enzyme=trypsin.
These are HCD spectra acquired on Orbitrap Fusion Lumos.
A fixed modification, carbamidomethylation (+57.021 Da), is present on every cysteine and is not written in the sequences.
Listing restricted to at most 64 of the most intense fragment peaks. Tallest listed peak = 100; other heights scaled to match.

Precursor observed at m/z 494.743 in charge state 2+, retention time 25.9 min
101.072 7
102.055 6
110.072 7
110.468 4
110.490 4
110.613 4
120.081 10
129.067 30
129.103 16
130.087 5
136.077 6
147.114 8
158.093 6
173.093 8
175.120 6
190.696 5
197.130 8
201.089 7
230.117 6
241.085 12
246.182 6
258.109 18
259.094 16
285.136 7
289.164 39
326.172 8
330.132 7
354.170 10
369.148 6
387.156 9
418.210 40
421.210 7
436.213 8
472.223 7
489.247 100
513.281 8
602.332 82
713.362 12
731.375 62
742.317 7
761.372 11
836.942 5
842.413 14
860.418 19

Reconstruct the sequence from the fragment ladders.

A neutral mass of 987.471 Da follows from the precursor at m/z 494.743 with charge 2+.

Reading from the C-terminal end, the y series starts at water plus a proton (19.018):
y1 175.120: +156.102 = R
y 289.164: +114.044 = perhaps N, or G + G
y 418.210: +129.046 = E
y 489.247: +71.037 = A
y 602.332: +113.085 = L/I
y 731.375: +129.043 = perhaps E
y 860.418: +129.043 = E
Spacing between the final y ion and MH+: 128.06 = a gap that may be Q, or A + G (this step gives no order)

Series: b; read from: N-terminus; start: a proton (1.007):
b 129.067: +128.060 = a gap that may be Q, or A + G (this step gives no order)
b 258.109: +129.042 = E
b 387.156: +129.047 = perhaps E

Result: [128.060]E[129.047]LAE[114.044]R, incomplete where a mass is shown. Mass does not tell L from I, so L stands for either.

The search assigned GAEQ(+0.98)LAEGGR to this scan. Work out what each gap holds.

Gap 128.060 -> GA (128.059)
Gap 129.047 -> Q(+0.98) (129.043)
Gap 114.044 -> GG (114.043)
Total: 987.462 Da calculated, 987.471 Da from the precursor.

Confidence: high, 99%
Peaks accounted for: 489.247 = y5, 602.332 = y6, 731.375 = y7, 418.210 = y4, 289.164 = y3, 129.067 = b2, 860.418 = y8, 258.109 = b3, 259.094 = int. EQ(+0.98), 842.413 = y8-H2O, 241.085 = int. EQ(+0.98)-H2O, 713.362 = y7-H2O, 387.156 = b4, 173.093 = int. AE-CO, 330.132 = int. AEQ(+0.98), 201.089 = int. AE, 101.072 = a2, 472.223 = y5-NH3, 175.120 = y1, 369.148 = b4-H2O, 102.055 = E immonium, 230.117 = a3, 158.093 = y1-NH3